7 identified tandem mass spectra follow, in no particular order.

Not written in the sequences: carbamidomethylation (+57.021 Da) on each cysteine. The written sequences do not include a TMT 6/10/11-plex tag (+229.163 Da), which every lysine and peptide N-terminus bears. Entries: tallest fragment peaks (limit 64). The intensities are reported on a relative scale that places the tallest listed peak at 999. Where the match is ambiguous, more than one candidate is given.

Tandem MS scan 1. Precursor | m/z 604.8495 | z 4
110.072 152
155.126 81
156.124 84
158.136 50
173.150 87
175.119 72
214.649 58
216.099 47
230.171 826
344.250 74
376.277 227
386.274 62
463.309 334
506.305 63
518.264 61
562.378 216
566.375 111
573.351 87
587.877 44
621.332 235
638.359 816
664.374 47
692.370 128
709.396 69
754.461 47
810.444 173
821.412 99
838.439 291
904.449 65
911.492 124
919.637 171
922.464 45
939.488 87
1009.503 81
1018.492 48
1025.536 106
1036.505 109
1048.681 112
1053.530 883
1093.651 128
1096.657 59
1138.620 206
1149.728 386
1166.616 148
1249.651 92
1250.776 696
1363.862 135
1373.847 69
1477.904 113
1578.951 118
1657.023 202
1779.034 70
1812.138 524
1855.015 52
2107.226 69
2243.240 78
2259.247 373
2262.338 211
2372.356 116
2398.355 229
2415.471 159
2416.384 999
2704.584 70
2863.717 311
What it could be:
- RHDAETNITTEKVSK, probability 0.99
Mass error: -0.1 ppm
Intensity explained: 70%
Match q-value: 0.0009
Peak assignments:
110.072 152 imm. H
155.126 81 ?
156.124 84 ?
158.136 50 ?
173.150 87 ?
175.119 72 ?
214.649 58 ?
216.099 47 internal TN
230.171 826 intact tag
344.250 74 ?
376.277 227 y1
386.274 62 b1
463.309 334 y2
506.305 63 b2-NH3
518.264 61 b7-H2O++
562.378 216 y3
566.375 111 ?
573.351 87 ?
587.877 44 ?
621.332 235 b3-NH3
638.359 816 b3
664.374 47 ?
692.370 128 b4-NH3
709.396 69 b4
754.461 47 ?
810.444 173 a5
821.412 99 b5-NH3
838.439 291 b5
904.449 65 ?
911.492 124 a6
919.637 171 y4
922.464 45 b6-NH3
939.488 87 b6
1009.503 81 ?
1018.492 48 ?
1025.536 106 a7
1036.505 109 b7-NH3
1048.681 112 y5
1053.530 883 b7
1093.651 128 ?
1096.657 59 ?
1138.620 206 a8
1149.728 386 y6
1166.616 148 b8
1249.651 92 b9-H2O
1250.776 696 y7
1363.862 135 y8
1373.847 69 ?
1477.904 113 y9
1578.951 118 y10
1657.023 202 ?
1779.034 70 y12
1812.138 524 ?
1855.015 52 b12
2107.226 69 ?
2243.240 78 ?
2259.247 373 ?
2262.338 211 ?
2372.356 116 ?
2398.355 229 ?
2415.471 159 ?
2416.384 999 prec
2704.584 70 ?
2863.717 311 ?

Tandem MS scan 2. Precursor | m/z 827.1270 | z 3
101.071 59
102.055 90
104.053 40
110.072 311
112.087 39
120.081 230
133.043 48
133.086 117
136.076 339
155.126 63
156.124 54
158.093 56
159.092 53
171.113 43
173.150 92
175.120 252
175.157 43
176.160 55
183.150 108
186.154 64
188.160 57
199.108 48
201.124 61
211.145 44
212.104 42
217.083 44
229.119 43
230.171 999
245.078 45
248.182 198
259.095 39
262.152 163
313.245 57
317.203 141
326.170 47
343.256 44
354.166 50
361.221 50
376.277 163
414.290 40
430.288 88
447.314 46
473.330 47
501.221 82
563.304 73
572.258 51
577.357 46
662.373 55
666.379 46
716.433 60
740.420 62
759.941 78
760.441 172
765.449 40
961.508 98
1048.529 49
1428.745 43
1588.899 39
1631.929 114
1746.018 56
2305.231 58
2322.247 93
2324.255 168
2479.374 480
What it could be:
- SLSTVEDLKAEIVSASESR, probability 0.90
Mass error: +0.4 ppm
Intensity explained: 41%
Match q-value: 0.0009
Peak assignments:
101.071 59 ?
102.055 90 imm. E
104.053 40 ?
110.072 311 ?
112.087 39 imm. R-NH3
120.081 230 ?
133.043 48 ?
133.086 117 ?
136.076 339 ?
155.126 63 ?
156.124 54 ?
158.093 56 y1-NH3
159.092 53 ?
171.113 43 ?
173.150 92 ?
175.120 252 y1
175.157 43 ?
176.160 55 ?
183.150 108 ?
186.154 64 ?
188.160 57 ?
199.108 48 ?
201.124 61 ?
211.145 44 ?
212.104 42 ?
217.083 44 ?
229.119 43 ?
230.171 999 intact tag
245.078 45 ?
248.182 198 ?
259.095 39 ?
262.152 163 y2
313.245 57 ?
317.203 141 b1
326.170 47 ?
343.256 44 ?
354.166 50 ?
361.221 50 ?
376.277 163 ?
414.290 40 ?
430.288 88 b2
447.314 46 ?
473.330 47 ?
501.221 82 ?
563.304 73 ?
572.258 51 ?
577.357 46 ?
662.373 55 ?
666.379 46 ?
716.433 60 b9++
740.420 62 ?
759.941 78 y12++
760.441 172 ?
765.449 40 ?
961.508 98 b7
1048.529 49 y10
1428.745 43 ?
1588.899 39 ?
1631.929 114 b11
1746.018 56 ?
2305.231 58 ?
2322.247 93 ?
2324.255 168 ?
2479.374 480 prec

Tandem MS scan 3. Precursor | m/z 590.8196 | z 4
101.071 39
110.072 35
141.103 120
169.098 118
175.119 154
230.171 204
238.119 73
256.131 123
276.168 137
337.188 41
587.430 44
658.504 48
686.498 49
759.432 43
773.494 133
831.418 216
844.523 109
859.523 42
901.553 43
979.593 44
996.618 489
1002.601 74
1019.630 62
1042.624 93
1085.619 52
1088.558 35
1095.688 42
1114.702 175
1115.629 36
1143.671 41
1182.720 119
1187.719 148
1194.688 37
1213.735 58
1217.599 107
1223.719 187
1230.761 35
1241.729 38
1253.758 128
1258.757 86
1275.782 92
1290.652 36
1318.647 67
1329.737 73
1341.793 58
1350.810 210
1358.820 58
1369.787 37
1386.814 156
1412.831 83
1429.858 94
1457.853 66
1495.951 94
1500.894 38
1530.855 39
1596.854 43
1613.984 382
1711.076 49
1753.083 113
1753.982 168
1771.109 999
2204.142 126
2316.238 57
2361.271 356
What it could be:
- TDRGGDSIGETPTPGASKR, probability 0.90
Mass error: -0.2 ppm
Intensity explained: 15%
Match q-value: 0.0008
Peak assignments:
101.071 39 ?
110.072 35 ?
141.103 120 ?
169.098 118 ?
175.119 154 y1
230.171 204 intact tag
238.119 73 ?
256.131 123 ?
276.168 137 ?
337.188 41 ?
587.430 44 ?
658.504 48 ?
686.498 49 ?
759.432 43 ?
773.494 133 ?
831.418 216 b6
844.523 109 y6
859.523 42 ?
901.553 43 ?
979.593 44 ?
996.618 489 ?
1002.601 74 ?
1019.630 62 ?
1042.624 93 y8
1085.619 52 ?
1088.558 35 b9
1095.688 42 ?
1114.702 175 ?
1115.629 36 ?
1143.671 41 y9
1182.720 119 ?
1187.719 148 ?
1194.688 37 ?
1213.735 58 ?
1217.599 107 b10
1223.719 187 ?
1230.761 35 ?
1241.729 38 ?
1253.758 128 ?
1258.757 86 ?
1275.782 92 ?
1290.652 36 a11
1318.647 67 b11
1329.737 73 y11
1341.793 58 ?
1350.810 210 ?
1358.820 58 ?
1369.787 37 ?
1386.814 156 ?
1412.831 83 ?
1429.858 94 ?
1457.853 66 ?
1495.951 94 ?
1500.894 38 ?
1530.855 39 ?
1596.854 43 ?
1613.984 382 ?
1711.076 49 ?
1753.083 113 ?
1753.982 168 ?
1771.109 999 ?
2204.142 126 ?
2316.238 57 ?
2361.271 356 ?

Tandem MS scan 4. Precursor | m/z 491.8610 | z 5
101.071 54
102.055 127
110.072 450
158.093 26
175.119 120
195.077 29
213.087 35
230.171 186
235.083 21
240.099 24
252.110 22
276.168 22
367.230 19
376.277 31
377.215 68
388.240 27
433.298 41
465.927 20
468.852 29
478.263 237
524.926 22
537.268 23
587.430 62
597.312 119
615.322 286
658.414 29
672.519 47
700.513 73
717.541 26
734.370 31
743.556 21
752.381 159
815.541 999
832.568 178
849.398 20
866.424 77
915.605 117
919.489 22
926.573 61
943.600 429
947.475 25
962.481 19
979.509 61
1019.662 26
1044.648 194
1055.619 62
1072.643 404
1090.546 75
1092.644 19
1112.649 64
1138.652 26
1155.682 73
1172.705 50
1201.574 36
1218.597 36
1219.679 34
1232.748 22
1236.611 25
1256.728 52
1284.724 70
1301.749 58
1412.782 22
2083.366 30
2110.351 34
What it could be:
- KLDQEM[Oxidation]EQLNHHTTTR, probability 0.99
Mass error: -0.2 ppm
Intensity explained: 81%
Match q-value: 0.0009
Peak assignments:
101.071 54 imm. Q
102.055 127 imm. E
110.072 450 imm. H
158.093 26 y1-NH3
175.119 120 y1
195.077 29 ?
213.087 35 ?
230.171 186 intact tag
235.083 21 ?
240.099 24 ?
252.110 22 internal NH
276.168 22 y2
367.230 19 ?
376.277 31 ?
377.215 68 y3
388.240 27 ?
433.298 41 ?
465.927 20 ?
468.852 29 ?
478.263 237 y4
524.926 22 ?
537.268 23 ?
587.430 62 b1
597.312 119 y5-H2O
615.322 286 y5
658.414 29 ?
672.519 47 a2
700.513 73 b2
717.541 26 ?
734.370 31 y6-H2O
743.556 21 ?
752.381 159 y6
815.541 999 b3
832.568 178 ?
849.398 20 y7-NH3
866.424 77 y7
915.605 117 a4
919.489 22 ?
926.573 61 b4-NH3
943.600 429 b4
947.475 25 ?
962.481 19 y8-NH3
979.509 61 y8
1019.662 26 ?
1044.648 194 a5
1055.619 62 b5-NH3
1072.643 404 b5
1090.546 75 ?
1092.644 19 ?
1112.649 64 ?
1138.652 26 ?
1155.682 73 b6-CH4SO
1172.705 50 ?
1201.574 36 ?
1218.597 36 y10-H2O
1219.679 34 b6
1232.748 22 ?
1236.611 25 y10
1256.728 52 ?
1284.724 70 b7-CH4SO
1301.749 58 ?
1412.782 22 b8-CH4SO
2083.366 30 ?
2110.351 34 ?

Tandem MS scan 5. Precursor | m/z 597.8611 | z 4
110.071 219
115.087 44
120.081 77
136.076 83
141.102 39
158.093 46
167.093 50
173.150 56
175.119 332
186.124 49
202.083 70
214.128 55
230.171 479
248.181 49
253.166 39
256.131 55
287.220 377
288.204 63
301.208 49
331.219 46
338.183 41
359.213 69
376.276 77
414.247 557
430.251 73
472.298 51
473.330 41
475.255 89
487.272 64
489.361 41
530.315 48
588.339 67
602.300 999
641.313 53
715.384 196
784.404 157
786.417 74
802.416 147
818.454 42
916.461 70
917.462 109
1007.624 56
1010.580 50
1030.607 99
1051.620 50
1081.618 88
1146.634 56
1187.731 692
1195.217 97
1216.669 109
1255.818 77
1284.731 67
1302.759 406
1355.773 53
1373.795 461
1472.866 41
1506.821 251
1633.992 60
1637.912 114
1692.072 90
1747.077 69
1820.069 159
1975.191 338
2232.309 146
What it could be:
- TFKESPKQILDPAAR, probability 0.90
Mass error: +0.3 ppm
Intensity explained: 23%
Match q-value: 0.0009
Peak assignments:
110.071 219 ?
115.087 44 ?
120.081 77 imm. F
136.076 83 ?
141.102 39 ?
158.093 46 y1-NH3
167.093 50 ?
173.150 56 ?
175.119 332 y1
186.124 49 ?
202.083 70 ?
214.128 55 ?
230.171 479 intact tag
248.181 49 ?
253.166 39 ?
256.131 55 ?
287.220 377 ?
288.204 63 ?
301.208 49 ?
331.219 46 b1
338.183 41 ?
359.213 69 ?
376.276 77 ?
414.247 557 y4
430.251 73 ?
472.298 51 ?
473.330 41 ?
475.255 89 ?
487.272 64 ?
489.361 41 ?
530.315 48 ?
588.339 67 ?
602.300 999 ?
641.313 53 ?
715.384 196 ?
784.404 157 ?
786.417 74 ?
802.416 147 ?
818.454 42 ?
916.461 70 ?
917.462 109 ?
1007.624 56 ?
1010.580 50 ?
1030.607 99 ?
1051.620 50 b5
1081.618 88 ?
1146.634 56 ?
1187.731 692 ?
1195.217 97 ?
1216.669 109 ?
1255.818 77 ?
1284.731 67 ?
1302.759 406 ?
1355.773 53 ?
1373.795 461 ?
1472.866 41 ?
1506.821 251 ?
1633.992 60 b8
1637.912 114 ?
1692.072 90 ?
1747.077 69 b9
1820.069 159 ?
1975.191 338 b11
2232.309 146 ?

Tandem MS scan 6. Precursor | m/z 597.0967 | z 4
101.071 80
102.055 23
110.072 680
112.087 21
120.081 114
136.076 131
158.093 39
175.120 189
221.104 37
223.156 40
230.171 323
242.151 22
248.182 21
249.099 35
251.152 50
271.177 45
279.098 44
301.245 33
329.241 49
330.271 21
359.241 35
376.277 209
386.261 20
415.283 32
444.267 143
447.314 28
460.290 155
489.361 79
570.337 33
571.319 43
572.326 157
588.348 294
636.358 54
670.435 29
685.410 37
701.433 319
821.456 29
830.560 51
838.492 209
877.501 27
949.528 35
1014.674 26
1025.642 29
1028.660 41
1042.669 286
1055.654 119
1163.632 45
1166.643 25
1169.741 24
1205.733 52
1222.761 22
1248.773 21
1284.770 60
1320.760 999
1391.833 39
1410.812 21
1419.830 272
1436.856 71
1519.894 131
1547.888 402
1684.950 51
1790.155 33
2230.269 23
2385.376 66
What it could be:
- VDQLKYDVQHLQTALR, probability 0.99
Mass error: -0.2 ppm
Intensity explained: 82%
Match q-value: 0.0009
Peak assignments:
101.071 80 imm. Q
102.055 23 ?
110.072 680 imm. H
112.087 21 imm. R-NH3
120.081 114 ?
136.076 131 imm. Y
158.093 39 y1-NH3
175.120 189 y1
221.104 37 ?
223.156 40 internal HL-CO
230.171 323 intact tag
242.151 22 internal QL
248.182 21 ?
249.099 35 ?
251.152 50 internal HL
271.177 45 y2-NH3
279.098 44 internal YD
301.245 33 a1
329.241 49 b1
330.271 21 ?
359.241 35 y3
376.277 209 ?
386.261 20 ?
415.283 32 ?
444.267 143 b2
447.314 28 ?
460.290 155 y4
489.361 79 ?
570.337 33 y5-H2O
571.319 43 y5-NH3
572.326 157 b3
588.348 294 y5
636.358 54 internal KYD
670.435 29 ?
685.410 37 b4
701.433 319 y6
821.456 29 ?
830.560 51 ?
838.492 209 y7
877.501 27 ?
949.528 35 y8-NH3
1014.674 26 a5
1025.642 29 b5-NH3
1028.660 41 ?
1042.669 286 b5
1055.654 119 ?
1163.632 45 ?
1166.643 25 ?
1169.741 24 ?
1205.733 52 b6
1222.761 22 ?
1248.773 21 ?
1284.770 60 ?
1320.760 999 b7
1391.833 39 a8
1410.812 21 ?
1419.830 272 b8
1436.856 71 ?
1519.894 131 a9
1547.888 402 b9
1684.950 51 b10
1790.155 33 ?
2230.269 23 ?
2385.376 66 prec

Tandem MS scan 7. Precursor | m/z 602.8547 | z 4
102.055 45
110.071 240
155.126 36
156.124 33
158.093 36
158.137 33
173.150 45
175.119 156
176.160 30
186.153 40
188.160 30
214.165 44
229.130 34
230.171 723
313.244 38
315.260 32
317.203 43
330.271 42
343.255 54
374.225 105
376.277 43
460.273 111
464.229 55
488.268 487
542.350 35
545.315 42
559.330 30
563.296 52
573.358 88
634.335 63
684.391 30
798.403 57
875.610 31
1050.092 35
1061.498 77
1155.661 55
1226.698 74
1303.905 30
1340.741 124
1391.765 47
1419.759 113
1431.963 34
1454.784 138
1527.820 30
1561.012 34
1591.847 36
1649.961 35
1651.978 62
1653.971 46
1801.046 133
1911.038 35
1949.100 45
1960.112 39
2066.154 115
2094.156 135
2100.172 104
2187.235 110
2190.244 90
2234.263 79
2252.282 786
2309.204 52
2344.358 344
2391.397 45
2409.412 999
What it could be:
- LSECEEQAKAAKK, probability 0.90
Mass error: -0.8 ppm
Intensity explained: 17%
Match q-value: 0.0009
Peak assignments:
102.055 45 imm. E
110.071 240 ?
155.126 36 ?
156.124 33 ?
158.093 36 ?
158.137 33 ?
173.150 45 ?
175.119 156 ?
176.160 30 ?
186.153 40 ?
188.160 30 ?
214.165 44 ?
229.130 34 ?
230.171 723 intact tag
313.244 38 ?
315.260 32 a1
317.203 43 ?
330.271 42 ?
343.255 54 b1
374.225 105 ?
376.277 43 y1
460.273 111 ?
464.229 55 ?
488.268 487 ?
542.350 35 ?
545.315 42 ?
559.330 30 b3
563.296 52 ?
573.358 88 ?
634.335 63 ?
684.391 30 ?
798.403 57 ?
875.610 31 y4
1050.092 35 ?
1061.498 77 ?
1155.661 55 ?
1226.698 74 ?
1303.905 30 y6
1340.741 124 ?
1391.765 47 ?
1419.759 113 ?
1431.963 34 y7
1454.784 138 ?
1527.820 30 ?
1561.012 34 y8
1591.847 36 ?
1649.961 35 ?
1651.978 62 ?
1653.971 46 ?
1801.046 133 ?
1911.038 35 ?
1949.100 45 ?
1960.112 39 ?
2066.154 115 y12
2094.156 135 ?
2100.172 104 ?
2187.235 110 ?
2190.244 90 ?
2234.263 79 ?
2252.282 786 ?
2309.204 52 ?
2344.358 344 ?
2391.397 45 ?
2409.412 999 ?

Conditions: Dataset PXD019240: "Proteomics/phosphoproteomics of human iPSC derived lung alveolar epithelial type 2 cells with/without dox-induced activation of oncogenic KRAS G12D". Sample organism: Homo sapiens. Enzyme: trypsin. MS used: Q Exactive HF-X. The software merged each recognised isotope cluster into one peak at charge 1.